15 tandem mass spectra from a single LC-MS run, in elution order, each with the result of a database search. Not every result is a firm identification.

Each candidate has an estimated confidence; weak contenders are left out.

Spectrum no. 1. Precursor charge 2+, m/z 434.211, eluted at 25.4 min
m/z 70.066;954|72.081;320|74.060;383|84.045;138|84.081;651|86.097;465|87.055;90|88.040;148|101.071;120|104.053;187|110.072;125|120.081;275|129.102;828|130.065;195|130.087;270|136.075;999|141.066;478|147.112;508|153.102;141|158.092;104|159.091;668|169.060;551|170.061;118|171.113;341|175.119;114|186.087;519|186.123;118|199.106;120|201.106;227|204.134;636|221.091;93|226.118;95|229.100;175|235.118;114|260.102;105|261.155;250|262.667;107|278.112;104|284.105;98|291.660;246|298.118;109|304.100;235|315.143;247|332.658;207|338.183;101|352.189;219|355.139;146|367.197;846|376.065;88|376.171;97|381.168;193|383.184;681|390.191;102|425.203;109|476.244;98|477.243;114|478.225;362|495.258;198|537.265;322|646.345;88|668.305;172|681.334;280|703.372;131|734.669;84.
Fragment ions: 84.045 -> immonium Q-NH3; 84.081 -> immonium K-NH3; 87.055 -> immonium N; 101.071 -> immonium Q; 129.102 -> y1-H2O; 130.087 -> y1-NH3; 136.075 -> immonium Y; 147.112 -> y1; 158.092 -> a2; 159.091 -> immonium W; 169.060 -> b2-NH3; 186.087 -> b2; 186.123 -> y2-H2O; 204.134 -> y2; 332.658 -> y5-NH3²⁺; 355.139 -> b3-NH3; 367.197 -> y3; 477.243 -> y4-H2O; 478.225 -> y4-NH3; 495.258 -> y4; 681.334 -> y5
Candidates:
#1 ANWQYGK via the M+1 peak | 0.99
Matched intensity: 48%

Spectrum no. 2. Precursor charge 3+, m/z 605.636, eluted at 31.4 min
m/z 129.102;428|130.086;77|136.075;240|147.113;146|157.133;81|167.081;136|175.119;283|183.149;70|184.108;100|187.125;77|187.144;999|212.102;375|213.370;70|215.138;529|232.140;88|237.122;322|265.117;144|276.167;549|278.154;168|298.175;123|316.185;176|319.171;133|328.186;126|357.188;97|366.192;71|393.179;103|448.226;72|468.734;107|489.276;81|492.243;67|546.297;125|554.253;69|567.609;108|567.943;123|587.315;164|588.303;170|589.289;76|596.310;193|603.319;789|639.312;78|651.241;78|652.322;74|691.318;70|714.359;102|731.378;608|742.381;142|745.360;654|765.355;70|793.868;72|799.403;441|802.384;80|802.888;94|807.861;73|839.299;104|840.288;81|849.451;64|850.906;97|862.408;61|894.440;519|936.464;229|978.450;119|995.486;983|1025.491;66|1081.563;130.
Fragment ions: 175.119 -> y1; 183.149 -> a2; 468.734 -> y8²⁺; 567.609 -> y15³⁺; 567.943 -> y15³⁺ iso1; 742.381 -> y6; 745.360 -> y13²⁺; 765.355 -> b7; 793.868 -> y14-NH3²⁺; 799.403 -> y7; 802.384 -> y14²⁺; 802.888 -> y14²⁺ iso1; 850.906 -> y15²⁺; 936.464 -> y8
Candidates:
#1 IPNPDNNIHGPNENLR via the M+1 peak | 0.99
Matched intensity: 20%

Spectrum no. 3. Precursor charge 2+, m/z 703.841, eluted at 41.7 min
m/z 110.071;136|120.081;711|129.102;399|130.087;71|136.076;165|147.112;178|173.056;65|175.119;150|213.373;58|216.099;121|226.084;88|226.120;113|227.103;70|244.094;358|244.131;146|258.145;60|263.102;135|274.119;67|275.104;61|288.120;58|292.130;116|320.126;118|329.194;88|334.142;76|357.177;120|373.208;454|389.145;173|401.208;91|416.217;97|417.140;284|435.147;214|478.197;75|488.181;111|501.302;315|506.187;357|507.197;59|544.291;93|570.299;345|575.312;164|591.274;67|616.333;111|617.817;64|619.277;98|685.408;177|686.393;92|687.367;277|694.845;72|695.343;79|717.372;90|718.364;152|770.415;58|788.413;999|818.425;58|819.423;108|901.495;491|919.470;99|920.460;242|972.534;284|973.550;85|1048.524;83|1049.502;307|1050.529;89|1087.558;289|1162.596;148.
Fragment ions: 120.081 -> immonium F; 175.119 -> y1; 216.099 -> a2; 226.084 -> b2-H2O; 244.094 -> b2; 329.194 -> y3; 357.177 -> b3; 570.299 -> y6; 717.372 -> y7; 818.425 -> y8; 819.423 -> y8 iso1; 919.470 -> y9; 1048.524 -> y10
Candidates:
#1 NEIETTFPGSPGR via the M+2 peak | 0.99
Matched intensity: 22%

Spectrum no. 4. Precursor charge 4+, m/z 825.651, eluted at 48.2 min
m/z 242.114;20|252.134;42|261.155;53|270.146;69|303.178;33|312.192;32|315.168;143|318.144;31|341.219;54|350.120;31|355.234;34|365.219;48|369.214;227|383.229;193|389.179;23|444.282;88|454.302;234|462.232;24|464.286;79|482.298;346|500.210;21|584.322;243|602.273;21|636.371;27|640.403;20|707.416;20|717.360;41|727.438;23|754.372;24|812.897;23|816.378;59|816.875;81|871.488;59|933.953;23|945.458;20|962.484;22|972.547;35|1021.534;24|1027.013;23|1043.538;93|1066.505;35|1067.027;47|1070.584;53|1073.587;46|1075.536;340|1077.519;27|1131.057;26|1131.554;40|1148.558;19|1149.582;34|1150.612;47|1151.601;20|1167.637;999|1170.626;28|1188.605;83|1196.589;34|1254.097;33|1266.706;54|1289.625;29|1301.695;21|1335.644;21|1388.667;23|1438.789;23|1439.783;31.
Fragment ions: 261.155 -> y2; 315.168 -> b3; 462.232 -> b4; 717.360 -> y19³⁺; 812.897 -> y14²⁺; 933.953 -> y16²⁺; 1027.013 -> y18²⁺; 1043.538 -> y19-CH4SO²⁺; 1067.027 -> y19-NH3²⁺; 1075.536 -> y19²⁺; 1131.057 -> y20-NH3²⁺; 1131.554 -> y20-NH3²⁺ iso1; 1196.589 -> y21²⁺; 1254.097 -> y22²⁺; 1289.625 -> y23²⁺; 1388.667 -> y12
Candidates:
#1 SQVFSTAADNQPSVEIHVLQGERPM[+15.9949]ANDNK via the M+1 peak | 0.90
Matched intensity: 21%

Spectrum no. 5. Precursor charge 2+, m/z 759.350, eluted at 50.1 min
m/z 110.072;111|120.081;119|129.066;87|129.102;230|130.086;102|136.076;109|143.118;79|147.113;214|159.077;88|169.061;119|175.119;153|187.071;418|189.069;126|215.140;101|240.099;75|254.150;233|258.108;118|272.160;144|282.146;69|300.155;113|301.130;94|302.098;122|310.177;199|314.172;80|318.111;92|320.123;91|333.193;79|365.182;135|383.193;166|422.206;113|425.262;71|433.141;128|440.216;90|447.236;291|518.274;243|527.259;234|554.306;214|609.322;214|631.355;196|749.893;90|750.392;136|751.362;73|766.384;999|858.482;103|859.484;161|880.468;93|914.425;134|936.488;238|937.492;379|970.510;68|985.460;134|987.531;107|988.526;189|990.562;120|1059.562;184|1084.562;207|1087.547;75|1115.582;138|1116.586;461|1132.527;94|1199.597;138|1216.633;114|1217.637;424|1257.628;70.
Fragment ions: 110.072 -> immonium H; 120.081 -> immonium F; 175.119 -> y1; 189.069 -> b2; 302.098 -> int(GED); 318.111 -> b3; 320.123 -> int(DFG); 383.193 -> int(GIPD); 425.262 -> y3; 433.141 -> b4; 554.306 -> y4; 766.384 -> y6; 936.488 -> y8; 937.492 -> y8 iso1
Candidates:
#1 MGEDFGIPDEHIR via the M+2 peak | 0.99
Matched intensity: 28%

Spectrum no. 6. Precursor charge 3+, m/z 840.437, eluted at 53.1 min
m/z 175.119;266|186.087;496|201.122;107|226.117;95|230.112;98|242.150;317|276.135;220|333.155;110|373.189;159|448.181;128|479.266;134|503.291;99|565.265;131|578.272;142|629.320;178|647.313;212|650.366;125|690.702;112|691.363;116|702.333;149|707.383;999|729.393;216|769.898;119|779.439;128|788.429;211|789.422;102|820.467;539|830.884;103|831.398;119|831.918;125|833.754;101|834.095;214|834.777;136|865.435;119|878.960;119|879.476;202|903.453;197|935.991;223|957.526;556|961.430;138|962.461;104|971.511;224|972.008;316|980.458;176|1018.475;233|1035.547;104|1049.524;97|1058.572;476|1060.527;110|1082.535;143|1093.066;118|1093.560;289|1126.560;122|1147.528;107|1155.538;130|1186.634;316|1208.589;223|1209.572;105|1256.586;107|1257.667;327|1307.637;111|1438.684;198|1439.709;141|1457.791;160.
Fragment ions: 175.119 -> y1; 186.087 -> b2; 201.122 -> int(SL); 230.112 -> int(QT); 333.155 -> b3; 448.181 -> b4; 479.266 -> y8²⁺; 503.291 -> y4; 565.265 -> b11-H2O²⁺; 647.313 -> b6; 650.366 -> y5; 707.383 -> y6; 729.393 -> y13²⁺; 820.467 -> y7; 833.754 -> precursor-H2O³⁺; 834.095 -> precursor-NH3³⁺; 878.960 -> y16²⁺; 935.991 -> y17²⁺; 957.526 -> y8; 961.430 -> b9; 971.511 -> y18²⁺; 972.008 -> y18²⁺ iso1; 1035.547 -> y19²⁺; 1049.524 -> b20-H2O²⁺; 1058.572 -> y9; 1093.066 -> y20²⁺; 1093.560 -> y20²⁺ iso1; 1147.528 -> b11; 1186.634 -> y10; 1257.667 -> y11; 1457.791 -> y13
Candidates:
#1 ANFDKANAEVSLAQTHLGFTNIR via the M+2 peak | 0.99
Matched intensity: 60%

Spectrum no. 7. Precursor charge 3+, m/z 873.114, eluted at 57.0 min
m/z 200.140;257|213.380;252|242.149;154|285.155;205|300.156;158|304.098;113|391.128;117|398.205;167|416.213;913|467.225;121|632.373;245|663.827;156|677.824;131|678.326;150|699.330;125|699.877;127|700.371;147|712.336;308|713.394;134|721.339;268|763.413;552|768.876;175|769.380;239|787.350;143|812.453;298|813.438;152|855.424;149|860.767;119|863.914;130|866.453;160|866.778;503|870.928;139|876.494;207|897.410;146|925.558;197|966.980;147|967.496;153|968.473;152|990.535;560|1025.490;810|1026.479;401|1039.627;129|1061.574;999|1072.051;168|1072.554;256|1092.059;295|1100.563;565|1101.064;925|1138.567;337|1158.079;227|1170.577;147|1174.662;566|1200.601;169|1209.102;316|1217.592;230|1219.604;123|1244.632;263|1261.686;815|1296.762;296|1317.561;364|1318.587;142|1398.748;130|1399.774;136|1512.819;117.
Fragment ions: 200.140 -> b2; 398.205 -> b4-H2O; 416.213 -> b4; 632.373 -> y6; 677.824 -> b13²⁺; 678.326 -> b13²⁺ iso1; 699.877 -> y13²⁺; 712.336 -> b14-H2O²⁺; 721.339 -> b14²⁺; 763.413 -> y7; 768.876 -> b15-H2O²⁺; 769.380 -> b15-NH3²⁺; 866.453 -> precursor-H2O³⁺; 866.778 -> precursor-NH3³⁺; 876.494 -> y8; 966.980 -> y18²⁺; 990.535 -> y9; 1061.574 -> y10; 1072.051 -> y20²⁺; 1072.554 -> y20²⁺ iso1; 1092.059 -> y21-NH3²⁺; 1100.563 -> y21²⁺; 1101.064 -> y21²⁺ iso1; 1158.079 -> y22²⁺; 1174.662 -> y11; 1217.592 -> b12; 1261.686 -> y12; 1398.748 -> y13; 1512.819 -> y14
Candidates:
#1 KATN[+0.9840]GPIEAGYNHSIANIMTTAALR via the M+2 peak | 0.90
Matched intensity: 59%

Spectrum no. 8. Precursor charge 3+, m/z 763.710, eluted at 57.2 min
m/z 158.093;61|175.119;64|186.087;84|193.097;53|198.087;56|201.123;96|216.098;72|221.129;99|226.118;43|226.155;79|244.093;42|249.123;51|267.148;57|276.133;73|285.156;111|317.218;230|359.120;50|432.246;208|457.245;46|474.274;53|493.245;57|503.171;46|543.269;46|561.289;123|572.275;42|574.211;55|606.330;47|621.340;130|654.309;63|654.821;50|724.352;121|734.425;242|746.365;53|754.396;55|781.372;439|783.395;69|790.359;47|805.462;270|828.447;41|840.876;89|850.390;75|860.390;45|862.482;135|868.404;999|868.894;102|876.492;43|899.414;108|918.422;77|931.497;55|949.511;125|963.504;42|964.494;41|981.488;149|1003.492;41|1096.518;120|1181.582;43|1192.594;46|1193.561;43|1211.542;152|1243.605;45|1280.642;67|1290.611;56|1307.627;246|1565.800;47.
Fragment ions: 198.087 -> int(SQ-H2O); 201.123 -> int(IS); 216.098 -> int(SQ); 221.129 -> int(TF-CO); 226.155 -> b2; 244.093 -> int(QD); 249.123 -> int(TF); 317.218 -> y3; 359.120 -> int(QDD); 432.246 -> y4; 457.245 -> b4-NH3; 474.274 -> b4; 493.245 -> int(PTFF); 561.289 -> y5; 606.330 -> int(PTFFI); 621.340 -> b5; 724.352 -> y6; 734.425 -> b6; 781.372 -> y7; 805.462 -> b7; 850.390 -> y8-H2O; 862.482 -> b8; 868.404 -> y8; 899.414 -> y17-NH3²⁺; 931.497 -> b9-H2O; 949.511 -> b9; 981.488 -> y9; 1096.518 -> y10; 1192.594 -> b11; 1211.542 -> y11; 1290.611 -> b12-NH3; 1307.627 -> b12
Candidates:
#1 KPTFFIAGSQDDISGYEN[+0.9840]GIK via the M+1 peak | 0.90
Matched intensity: 72%

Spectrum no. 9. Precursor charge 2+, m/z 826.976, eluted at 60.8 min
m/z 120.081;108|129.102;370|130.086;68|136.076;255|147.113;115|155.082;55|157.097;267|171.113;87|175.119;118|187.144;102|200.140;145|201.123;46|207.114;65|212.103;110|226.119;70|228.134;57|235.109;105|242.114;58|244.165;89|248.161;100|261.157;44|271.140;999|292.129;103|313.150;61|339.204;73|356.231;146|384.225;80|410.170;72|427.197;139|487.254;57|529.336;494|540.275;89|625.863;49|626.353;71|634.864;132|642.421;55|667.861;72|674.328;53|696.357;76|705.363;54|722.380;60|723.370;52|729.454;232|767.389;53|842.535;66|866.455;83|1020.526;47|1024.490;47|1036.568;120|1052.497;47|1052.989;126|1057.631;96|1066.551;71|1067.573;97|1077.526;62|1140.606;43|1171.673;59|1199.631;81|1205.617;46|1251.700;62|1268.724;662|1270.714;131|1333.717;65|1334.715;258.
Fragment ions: 129.102 -> a2; 130.086 -> y1-NH3; 147.113 -> y1; 157.097 -> b2; 200.140 -> int(NL-CO); 201.123 -> int(IS); 212.103 -> int(PN); 228.134 -> int(NL); 248.161 -> y2; 271.140 -> b3; 313.150 -> int(PNT); 356.231 -> a4; 384.225 -> b4; 427.197 -> int(PNTN); 529.336 -> y5; 540.275 -> int(PNTNI); 625.863 -> y12-H2O²⁺; 626.353 -> y12-NH3²⁺; 634.864 -> y12²⁺; 642.421 -> y6; 729.454 -> y7; 842.535 -> y8; 1057.631 -> y10; 1171.673 -> y11; 1251.700 -> y12-NH3; 1268.724 -> y12
Candidates:
#1 GVNLPNTNISLPALTK via the M+1 peak | 0.99
Matched intensity: 60%

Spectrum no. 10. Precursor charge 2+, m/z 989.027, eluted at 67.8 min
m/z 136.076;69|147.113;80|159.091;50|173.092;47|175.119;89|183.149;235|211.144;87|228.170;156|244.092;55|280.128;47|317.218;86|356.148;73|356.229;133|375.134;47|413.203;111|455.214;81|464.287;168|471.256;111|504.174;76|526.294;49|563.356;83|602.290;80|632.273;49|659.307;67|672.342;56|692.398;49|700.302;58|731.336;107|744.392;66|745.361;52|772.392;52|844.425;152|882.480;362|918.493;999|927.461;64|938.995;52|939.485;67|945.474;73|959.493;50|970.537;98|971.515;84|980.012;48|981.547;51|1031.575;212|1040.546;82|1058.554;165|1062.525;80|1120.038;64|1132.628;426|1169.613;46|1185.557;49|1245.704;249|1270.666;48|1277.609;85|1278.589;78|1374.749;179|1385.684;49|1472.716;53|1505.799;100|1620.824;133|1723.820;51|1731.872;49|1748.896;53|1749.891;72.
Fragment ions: 147.113 -> y1; 211.144 -> b2-NH3; 228.170 -> b2; 244.092 -> int(QD); 317.218 -> y3; 356.148 -> int(PEE); 356.229 -> b3; 375.134 -> int(QDM); 455.214 -> int(PEEV); 464.287 -> y4; 471.256 -> b4; 504.174 -> int(QDME); 563.356 -> y5; 602.290 -> b5; 659.307 -> int(PEEVFG); 692.398 -> y6; 731.336 -> b6; 744.392 -> y13-H2O²⁺; 844.425 -> b7; 918.493 -> y8; 927.461 -> b8-H2O; 938.995 -> y16²⁺; 945.474 -> b8; 980.012 -> precursor-NH3²⁺; 1031.575 -> y9; 1040.546 -> b9-H2O; 1058.554 -> b9; 1132.628 -> y10; 1245.704 -> y11; 1374.749 -> y12; 1505.799 -> y13; 1620.824 -> y14; 1748.896 -> y15; 1749.891 -> y15 iso1
Candidates:
#1 VKQDMEITIPEEVFGIK via the M+1 peak | 0.99
Matched intensity: 67%

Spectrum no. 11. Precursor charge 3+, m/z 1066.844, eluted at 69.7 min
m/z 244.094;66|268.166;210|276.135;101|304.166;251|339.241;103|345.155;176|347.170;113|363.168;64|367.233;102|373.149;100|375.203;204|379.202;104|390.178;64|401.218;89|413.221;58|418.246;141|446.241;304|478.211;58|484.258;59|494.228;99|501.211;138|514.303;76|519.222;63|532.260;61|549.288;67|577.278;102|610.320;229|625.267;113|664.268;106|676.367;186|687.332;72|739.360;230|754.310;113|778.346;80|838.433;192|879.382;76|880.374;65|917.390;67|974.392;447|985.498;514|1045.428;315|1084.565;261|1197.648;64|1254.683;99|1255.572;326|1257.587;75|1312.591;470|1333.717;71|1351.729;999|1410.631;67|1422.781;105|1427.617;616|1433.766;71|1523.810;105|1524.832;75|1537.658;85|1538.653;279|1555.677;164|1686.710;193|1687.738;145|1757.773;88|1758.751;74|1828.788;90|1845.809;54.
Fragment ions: 244.094 -> b3; 268.166 -> int(PGL); 363.168 -> int(GGTF); 367.233 -> int(PGLV); 373.149 -> b4-H2O; 390.178 -> int(GGFQ); 501.211 -> b5-H2O; 514.303 -> int(PGLVF); 519.222 -> b5; 610.320 -> y6; 664.268 -> b6-H2O; 676.367 -> y13²⁺; 739.360 -> y7; 838.433 -> y8; 879.382 -> b15-NH3²⁺; 985.498 -> y9; 1084.565 -> y10; 1197.648 -> y11; 1254.683 -> y12; 1333.717 -> y13-H2O; 1351.729 -> y13; 1422.781 -> y14; 1523.810 -> y15; 1828.788 -> b16-NH3; 1845.809 -> b16
Candidates:
#1 EGGFQYNTDFKEQETAPGLVFVEGGTFTK via the M+2 peak | 0.85
Matched intensity: 41%

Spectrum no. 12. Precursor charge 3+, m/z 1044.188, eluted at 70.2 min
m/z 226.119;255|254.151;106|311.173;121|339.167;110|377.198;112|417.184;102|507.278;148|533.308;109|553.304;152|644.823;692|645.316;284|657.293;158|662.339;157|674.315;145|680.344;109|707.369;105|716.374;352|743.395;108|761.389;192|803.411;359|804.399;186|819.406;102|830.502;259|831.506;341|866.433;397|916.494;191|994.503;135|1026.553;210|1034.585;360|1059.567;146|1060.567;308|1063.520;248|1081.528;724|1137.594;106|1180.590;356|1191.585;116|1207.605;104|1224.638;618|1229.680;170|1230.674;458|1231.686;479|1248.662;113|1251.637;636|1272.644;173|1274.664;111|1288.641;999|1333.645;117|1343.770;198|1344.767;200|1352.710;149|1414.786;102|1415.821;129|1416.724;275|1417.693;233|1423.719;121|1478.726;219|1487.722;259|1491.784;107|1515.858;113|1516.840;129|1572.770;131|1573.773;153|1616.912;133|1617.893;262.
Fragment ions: 226.119 -> int(GAP); 311.173 -> int(PNV); 377.198 -> y3; 417.184 -> b4-H2O; 644.823 -> y11²⁺; 680.344 -> y12²⁺; 716.374 -> y6; 761.389 -> b7; 803.411 -> y7; 916.494 -> y8; 1063.520 -> y9; 1191.585 -> y10; 1224.638 -> y11-CH4SO; 1288.641 -> y11; 1352.710 -> y13-CH4SO; 1487.722 -> y14
Candidates:
#1 TTMTLNVNSGVVDPNVAGAPQM[+15.9949]LSPLEMAR via the M+1 peak | 0.80
#2 TTMTLNVN[+0.9840]SGVVDPNVAGAPQM[+15.9949]LSPLEMAR | 0.10

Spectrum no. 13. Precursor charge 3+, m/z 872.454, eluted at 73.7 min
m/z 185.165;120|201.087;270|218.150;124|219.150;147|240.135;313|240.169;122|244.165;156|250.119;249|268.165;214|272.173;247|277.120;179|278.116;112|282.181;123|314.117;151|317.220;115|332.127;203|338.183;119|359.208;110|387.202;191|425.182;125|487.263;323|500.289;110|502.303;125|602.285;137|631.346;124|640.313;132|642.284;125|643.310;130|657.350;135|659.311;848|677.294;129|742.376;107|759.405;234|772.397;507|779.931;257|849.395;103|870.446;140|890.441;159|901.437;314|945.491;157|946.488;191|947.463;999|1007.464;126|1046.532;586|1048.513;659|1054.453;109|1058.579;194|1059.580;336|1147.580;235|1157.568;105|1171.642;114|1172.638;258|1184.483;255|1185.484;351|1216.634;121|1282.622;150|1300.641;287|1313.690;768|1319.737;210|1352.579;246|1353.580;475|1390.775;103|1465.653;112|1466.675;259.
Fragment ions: 201.087 -> b2; 268.165 -> int(PGI); 314.117 -> b3-H2O; 332.127 -> b3; 502.303 -> y4; 631.346 -> y5; 640.313 -> b6-H2O; 657.350 -> y12²⁺; 742.376 -> y6-NH3; 759.405 -> y6; 890.441 -> y7; 947.463 -> y8; 1046.532 -> y9; 1216.634 -> y11; 1282.622 -> b11-H2O; 1300.641 -> b11; 1313.690 -> y12
Candidates:
#1 EAMVNLITHYQPGIVGMQEVLDR via the M+2 peak | 0.90
Matched intensity: 32%

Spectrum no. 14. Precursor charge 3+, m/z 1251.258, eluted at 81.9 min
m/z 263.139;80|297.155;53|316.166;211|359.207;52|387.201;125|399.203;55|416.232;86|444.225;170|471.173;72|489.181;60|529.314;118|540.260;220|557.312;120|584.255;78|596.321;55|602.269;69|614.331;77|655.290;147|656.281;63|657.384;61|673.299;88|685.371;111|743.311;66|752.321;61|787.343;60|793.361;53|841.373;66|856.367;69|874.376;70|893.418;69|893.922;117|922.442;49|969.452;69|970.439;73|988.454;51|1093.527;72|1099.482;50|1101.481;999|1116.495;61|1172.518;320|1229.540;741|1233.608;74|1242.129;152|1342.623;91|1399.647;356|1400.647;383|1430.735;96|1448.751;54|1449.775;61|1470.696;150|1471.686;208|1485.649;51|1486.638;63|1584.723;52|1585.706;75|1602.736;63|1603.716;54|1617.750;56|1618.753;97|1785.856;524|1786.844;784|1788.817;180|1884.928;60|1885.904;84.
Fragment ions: 263.139 -> int(VY); 316.166 -> int(PAF); 387.201 -> int(PAFA); 444.225 -> int(PAFAG); 471.173 -> b4-H2O; 489.181 -> b4; 540.260 -> y4; 557.312 -> int(PAFAGL); 584.255 -> b5-H2O; 602.269 -> b5; 655.290 -> y5; 673.299 -> b6; 787.343 -> b7; 841.373 -> y6; 856.367 -> b8-H2O; 874.376 -> b8; 893.418 -> y16²⁺; 893.922 -> y16²⁺ iso1; 969.452 -> b9-H2O; 970.439 -> b9-NH3; 1099.482 -> b10-NH3; 1101.481 -> y8; 1116.495 -> b10; 1172.518 -> y9; 1229.540 -> y10; 1342.623 -> y11; 1399.647 -> y12; 1400.647 -> y12 iso1; 1470.696 -> y13; 1485.649 -> b14-H2O; 1486.638 -> b14-NH3; 1584.723 -> b15-H2O; 1585.706 -> b15-NH3; 1602.736 -> b15; 1617.750 -> y14; 1618.753 -> y14 iso1; 1785.856 -> y16; 1884.928 -> y17
Candidates:
#1 ETEELANSIEGENSVYVVPAFAGLGAPYWDMYAR via the M+3 peak | 0.98
Matched intensity: 69%

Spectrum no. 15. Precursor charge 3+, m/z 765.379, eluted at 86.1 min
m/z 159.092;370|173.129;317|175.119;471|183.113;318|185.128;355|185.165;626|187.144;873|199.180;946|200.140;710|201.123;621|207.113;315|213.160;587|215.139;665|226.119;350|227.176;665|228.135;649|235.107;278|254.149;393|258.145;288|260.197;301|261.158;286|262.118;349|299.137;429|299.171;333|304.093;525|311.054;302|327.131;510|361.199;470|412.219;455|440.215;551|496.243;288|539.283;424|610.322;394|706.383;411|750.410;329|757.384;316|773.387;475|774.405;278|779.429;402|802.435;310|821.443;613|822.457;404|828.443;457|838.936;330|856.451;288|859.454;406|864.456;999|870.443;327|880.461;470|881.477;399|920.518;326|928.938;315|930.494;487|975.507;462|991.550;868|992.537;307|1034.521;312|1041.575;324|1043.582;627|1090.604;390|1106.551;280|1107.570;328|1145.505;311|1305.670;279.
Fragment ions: 159.092 -> immonium W; 175.119 -> y1; 262.118 -> b3; 361.199 -> y2; 610.322 -> y10²⁺; 773.387 -> y6; 1106.551 -> y9
Candidates:
#1 FGGATGNFNAHLVAYPSIDWR via the M+1 peak | 0.70

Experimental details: Source species: Maribacter sp. MAR_2009_72. The sample: strain: MAR_2009_72 (DSM 29384); material: cells; medium: HaHa_100V with 0.3 g/L casamino acids; treatment: galactose; dose: 2 g/L; time: harvest at OD600 0.25. Proteolysis was carried out with trypsin. The fragmentation method was HCD, and the measurements were made on Q Exactive HF.